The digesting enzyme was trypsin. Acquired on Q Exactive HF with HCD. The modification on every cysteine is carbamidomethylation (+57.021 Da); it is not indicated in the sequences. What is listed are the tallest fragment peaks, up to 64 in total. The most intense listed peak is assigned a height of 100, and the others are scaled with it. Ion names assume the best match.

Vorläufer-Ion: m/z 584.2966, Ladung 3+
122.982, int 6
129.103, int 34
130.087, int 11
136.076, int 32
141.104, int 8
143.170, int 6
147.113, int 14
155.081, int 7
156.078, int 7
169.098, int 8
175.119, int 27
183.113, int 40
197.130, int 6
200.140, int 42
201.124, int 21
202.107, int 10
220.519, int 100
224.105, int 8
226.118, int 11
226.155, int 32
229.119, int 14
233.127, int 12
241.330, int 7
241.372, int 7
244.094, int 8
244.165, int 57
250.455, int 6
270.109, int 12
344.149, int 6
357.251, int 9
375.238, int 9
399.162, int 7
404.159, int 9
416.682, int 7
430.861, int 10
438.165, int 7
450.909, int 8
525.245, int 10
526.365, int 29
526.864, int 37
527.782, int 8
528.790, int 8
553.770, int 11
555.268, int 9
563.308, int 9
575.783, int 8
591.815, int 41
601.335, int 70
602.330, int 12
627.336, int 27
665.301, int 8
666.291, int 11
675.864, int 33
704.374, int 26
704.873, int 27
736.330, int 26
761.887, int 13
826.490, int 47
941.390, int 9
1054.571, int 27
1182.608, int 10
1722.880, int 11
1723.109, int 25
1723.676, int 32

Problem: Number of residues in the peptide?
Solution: Peptide length = 18 residues.

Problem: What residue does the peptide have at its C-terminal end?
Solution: Arginine, symbol R.

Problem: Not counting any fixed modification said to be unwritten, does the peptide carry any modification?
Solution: No, there is none to report.

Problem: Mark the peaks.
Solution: 601.335 [y5] | 826.490 [y7] | 591.815 [y12²⁺] | 675.864 [y14²⁺] | 704.873 [y15²⁺ 13C] | 1054.571 [y10] | 627.336 [y13²⁺] | 175.119 [y1] | 704.374 [y15²⁺] | 736.330 [b9-H2O] | 201.124 [a2] | 229.119 [b2] | 761.887 [y16²⁺] | 270.109 [DGP internal] | 226.118 [GPA internal] | 1182.608 [y12] | 563.308 [y11²⁺] | 375.238 [y3] | 527.782 [y10²⁺] | 575.783 [b13²⁺] | 344.149 [b3]

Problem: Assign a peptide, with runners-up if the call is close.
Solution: LDDGPAGAGGNPKPELSR (prob. 0.99)

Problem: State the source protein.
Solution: GM14292p (Dmel\CG11444, Q9W4J4), residues 133 to 150.

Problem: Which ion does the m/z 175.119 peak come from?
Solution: m/z 175.119 is due to y1, that is, the last residue (R), charge 1+.